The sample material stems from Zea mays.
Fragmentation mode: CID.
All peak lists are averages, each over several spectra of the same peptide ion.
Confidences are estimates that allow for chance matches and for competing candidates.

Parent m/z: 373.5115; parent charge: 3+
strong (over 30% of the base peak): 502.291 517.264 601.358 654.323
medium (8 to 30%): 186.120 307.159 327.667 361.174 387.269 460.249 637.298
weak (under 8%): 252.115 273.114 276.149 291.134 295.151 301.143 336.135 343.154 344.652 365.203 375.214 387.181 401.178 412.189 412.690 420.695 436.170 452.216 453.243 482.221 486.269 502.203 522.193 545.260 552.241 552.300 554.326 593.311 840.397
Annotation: 273.114 [y2-NH3], 327.667 [y6++], 343.154 [y3-H2O], 361.174 [y3], 412.189 [y7-NH3++], 420.695 [y7++], 460.249 [y4], 517.264 [y5], 637.298 [y6-NH3], 654.323 [y6], 840.397 [y7]
Peptide candidates:
#1 MFWHGVADR, almost certain, 99%
Modified residues: none
Elemental formula: C51H71N15O12S
Bond coverage: 5 of 8
Order taken from the database: M1-F2, A7-R9